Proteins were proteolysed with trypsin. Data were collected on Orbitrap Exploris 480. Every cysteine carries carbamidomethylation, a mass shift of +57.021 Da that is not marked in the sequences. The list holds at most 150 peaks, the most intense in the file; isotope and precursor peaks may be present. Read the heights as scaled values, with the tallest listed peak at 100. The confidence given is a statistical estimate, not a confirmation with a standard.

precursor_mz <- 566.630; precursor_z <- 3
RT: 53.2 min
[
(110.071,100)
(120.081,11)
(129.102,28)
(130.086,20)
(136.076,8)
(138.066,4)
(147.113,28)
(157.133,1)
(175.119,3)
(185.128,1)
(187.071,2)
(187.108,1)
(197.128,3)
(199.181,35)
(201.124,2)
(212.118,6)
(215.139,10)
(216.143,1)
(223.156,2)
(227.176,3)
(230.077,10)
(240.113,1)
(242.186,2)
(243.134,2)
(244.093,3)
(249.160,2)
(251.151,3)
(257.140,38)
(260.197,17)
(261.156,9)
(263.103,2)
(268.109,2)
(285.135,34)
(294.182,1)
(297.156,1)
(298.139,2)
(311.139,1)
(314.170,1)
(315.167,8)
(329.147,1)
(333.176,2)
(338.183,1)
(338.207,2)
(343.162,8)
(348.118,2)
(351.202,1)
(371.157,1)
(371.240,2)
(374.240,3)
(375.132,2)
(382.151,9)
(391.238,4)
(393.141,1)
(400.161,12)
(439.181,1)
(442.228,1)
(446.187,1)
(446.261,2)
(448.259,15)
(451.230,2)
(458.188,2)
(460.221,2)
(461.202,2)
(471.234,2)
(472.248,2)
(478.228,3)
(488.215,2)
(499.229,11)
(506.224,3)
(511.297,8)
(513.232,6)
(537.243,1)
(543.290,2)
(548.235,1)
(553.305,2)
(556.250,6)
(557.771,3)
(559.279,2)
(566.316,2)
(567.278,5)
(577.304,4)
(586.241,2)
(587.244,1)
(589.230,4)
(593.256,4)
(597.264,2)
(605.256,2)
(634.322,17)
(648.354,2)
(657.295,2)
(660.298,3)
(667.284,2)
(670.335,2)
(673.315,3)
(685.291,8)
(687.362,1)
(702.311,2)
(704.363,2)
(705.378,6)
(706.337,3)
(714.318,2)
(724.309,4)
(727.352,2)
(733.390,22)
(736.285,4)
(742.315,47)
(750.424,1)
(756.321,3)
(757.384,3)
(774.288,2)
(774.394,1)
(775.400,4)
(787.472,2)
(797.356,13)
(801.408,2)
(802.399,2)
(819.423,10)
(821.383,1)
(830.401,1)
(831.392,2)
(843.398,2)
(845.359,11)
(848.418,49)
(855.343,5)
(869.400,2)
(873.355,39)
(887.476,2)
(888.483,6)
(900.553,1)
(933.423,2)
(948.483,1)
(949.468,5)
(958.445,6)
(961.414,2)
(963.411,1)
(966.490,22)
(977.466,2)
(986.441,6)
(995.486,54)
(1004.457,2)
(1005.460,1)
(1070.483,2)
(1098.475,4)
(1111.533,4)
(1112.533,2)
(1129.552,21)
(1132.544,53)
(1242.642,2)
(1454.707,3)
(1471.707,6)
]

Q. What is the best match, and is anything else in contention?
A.
* LIGGDLYFNGHHINK | confident, 99%

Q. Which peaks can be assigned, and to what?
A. 147.11 [y1]; 261.16 [y2]; 374.24 [y3]; 511.30 [y4]; 648.35 [y5]; 705.38 [y6]; 819.42 [y7]; 966.49 [y8]; 1129.55 [y9]; 1242.64 [y10]; 1471.71 [y13]; 227.18 [b2]; 129.10 [y1-H2O]; 130.09 [y1-NH3]; 802.40 [y7-NH3]; 949.47 [y8-NH3]; 670.34 [y11-H2O++]; 727.35 [y13-H2O++]; 199.18 [a2]; 230.08 [int GGD]; 343.16 [int IGGD]; 446.19 [int NGHH]; 110.07 [H immonium]; 120.08 [F immonium]; 136.08 [Y immonium]
Apparently also in the isolation window: HFDVGEGMLK (2+), giving 260.20 [y2]; 285.14 [b2]; 391.24 [y3]; 400.16 [b3]; 448.26 [y4]; 499.23 [b4]; 556.25 [b5]; 577.30 [y5]; 634.32 [y6]; 685.29 [b6]; 733.39 [y7]; 742.32 [b7]; 848.42 [y8]; 873.36 [b8]; 986.44 [b9]; 995.49 [y9]